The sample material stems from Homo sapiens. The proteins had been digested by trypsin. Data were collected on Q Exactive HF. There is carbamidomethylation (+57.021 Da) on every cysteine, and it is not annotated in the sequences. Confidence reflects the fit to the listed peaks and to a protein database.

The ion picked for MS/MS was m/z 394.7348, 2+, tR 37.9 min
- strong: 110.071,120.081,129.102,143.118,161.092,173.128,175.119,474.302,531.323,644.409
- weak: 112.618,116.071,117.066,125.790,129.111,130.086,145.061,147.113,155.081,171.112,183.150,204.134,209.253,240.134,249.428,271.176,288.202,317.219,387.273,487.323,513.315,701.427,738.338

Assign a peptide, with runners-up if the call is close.
SGLGSVLR - 0.99

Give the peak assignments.
117.066 a2, 143.118 int GL-CO, 145.061 b2, 171.112 int GL, 175.119 y1, 240.134 b3-H2O, 271.176 y2-NH3, 288.202 y2, 387.273 y3, 474.302 y4, 513.315 y5-H2O, 531.323 y5, 644.409 y6, 701.427 y7

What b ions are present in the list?
b2.